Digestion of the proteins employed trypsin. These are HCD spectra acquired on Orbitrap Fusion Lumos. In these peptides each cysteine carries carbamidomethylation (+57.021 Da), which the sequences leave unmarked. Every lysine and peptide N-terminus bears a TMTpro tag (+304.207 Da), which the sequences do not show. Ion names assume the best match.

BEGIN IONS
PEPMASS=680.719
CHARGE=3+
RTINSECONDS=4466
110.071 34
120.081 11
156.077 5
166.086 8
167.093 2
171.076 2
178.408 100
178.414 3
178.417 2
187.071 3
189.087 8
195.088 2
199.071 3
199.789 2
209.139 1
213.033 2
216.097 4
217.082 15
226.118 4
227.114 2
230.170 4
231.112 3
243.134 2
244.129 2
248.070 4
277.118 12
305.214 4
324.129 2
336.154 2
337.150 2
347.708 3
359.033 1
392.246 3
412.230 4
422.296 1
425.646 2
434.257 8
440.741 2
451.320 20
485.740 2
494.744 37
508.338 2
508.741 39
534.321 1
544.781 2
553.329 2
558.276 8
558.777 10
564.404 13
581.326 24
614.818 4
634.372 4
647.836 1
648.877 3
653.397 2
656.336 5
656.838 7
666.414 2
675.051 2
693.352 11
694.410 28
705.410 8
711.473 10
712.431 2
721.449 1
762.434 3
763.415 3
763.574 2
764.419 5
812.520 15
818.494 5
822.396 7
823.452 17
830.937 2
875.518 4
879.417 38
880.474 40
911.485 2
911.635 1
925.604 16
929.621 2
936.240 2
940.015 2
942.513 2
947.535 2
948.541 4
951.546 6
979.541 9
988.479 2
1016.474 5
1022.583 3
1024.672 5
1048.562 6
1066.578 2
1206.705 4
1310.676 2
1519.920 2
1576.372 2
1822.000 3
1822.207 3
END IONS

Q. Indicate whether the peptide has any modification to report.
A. No, none.

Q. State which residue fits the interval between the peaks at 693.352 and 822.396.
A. gap=129.044; residue=glutamate (E); residue mass=129.043

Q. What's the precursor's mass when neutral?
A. A neutral mass of 2039.135 Da follows from (m/z − 1.00728) × 3.

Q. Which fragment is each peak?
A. 110.071 = H immonium, 120.081 = F immonium, 305.214 = tag ion, 324.129 = EGH internal, 392.246 = b1, 451.320 = y1, 508.741 = b6^2, 558.276 = b7^2, 558.777 = b7^2 iso1, 564.404 = y2, 614.818 = b8^2, 656.336 = b9-18^2, 656.838 = b9-18^2 iso1, 693.352 = b3, 711.473 = y3, 812.520 = y4, 822.396 = b4, 879.417 = b5, 925.604 = y5, 988.479 = a6, 1016.474 = b6, 1024.672 = y6

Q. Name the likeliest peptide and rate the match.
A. SWDEGHVLTFLK
Confidence: confident, 99%

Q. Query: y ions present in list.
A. y1, y2, y3, y4, y5 and y6.

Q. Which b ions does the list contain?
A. b1, b3, b4, b5, b6, b7 and b8.

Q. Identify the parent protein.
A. Sulfhydryl oxidase 2 (QSOX2, Q6ZRP7), residues 548 to 559.